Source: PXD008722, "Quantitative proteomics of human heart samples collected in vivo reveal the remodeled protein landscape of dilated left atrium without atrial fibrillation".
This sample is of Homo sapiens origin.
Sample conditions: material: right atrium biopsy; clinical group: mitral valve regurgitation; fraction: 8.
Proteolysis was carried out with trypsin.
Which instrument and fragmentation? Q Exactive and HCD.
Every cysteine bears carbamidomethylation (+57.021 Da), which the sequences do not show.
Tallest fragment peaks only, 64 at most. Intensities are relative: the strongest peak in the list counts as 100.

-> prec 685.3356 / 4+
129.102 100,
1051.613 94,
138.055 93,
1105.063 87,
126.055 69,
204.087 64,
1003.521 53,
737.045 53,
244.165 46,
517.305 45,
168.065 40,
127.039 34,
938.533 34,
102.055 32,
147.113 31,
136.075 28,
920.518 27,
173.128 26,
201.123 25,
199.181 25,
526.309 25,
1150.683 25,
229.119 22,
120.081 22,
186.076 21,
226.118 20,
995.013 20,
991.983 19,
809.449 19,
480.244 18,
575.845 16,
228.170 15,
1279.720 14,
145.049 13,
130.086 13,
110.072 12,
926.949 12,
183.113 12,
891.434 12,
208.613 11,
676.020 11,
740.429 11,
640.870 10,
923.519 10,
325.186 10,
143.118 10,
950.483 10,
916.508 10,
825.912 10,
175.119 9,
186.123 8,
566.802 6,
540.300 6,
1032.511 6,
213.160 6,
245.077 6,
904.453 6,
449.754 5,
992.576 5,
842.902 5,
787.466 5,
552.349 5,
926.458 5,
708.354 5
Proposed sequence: LIDNN[Glycan:HexNAc2Hex2]KTEKEILDAFDK via the M+2 peak
Certainty: very likely, 90%
Calculated monoisotopic mass: 2735.3012 Da
Matched intensity: 44%
Bond coverage: 4 of 16
Species: Homo sapiens
Observed mass: 2737.313 Da (M+2 peak)
Order taken from the database: L1-K9, E10-I11, L12-D13, A14-D16
Peaks accounted for:
147.11 → y1
480.24 → y4
708.35 → y6
950.48 → y8
129.10 → y1-H2O
130.09 → y1-NH3
199.18 → a2
138.06 → HexNAc fragment oxonium
168.07 → HexNAc-2H2O oxonium
186.08 → HexNAc-H2O oxonium
204.09 → HexNAc oxonium
737.05 → Y1 3+
1003.52 → Y0 2+
1105.06 → Y1 2+
102.06 → immonium E
120.08 → immonium F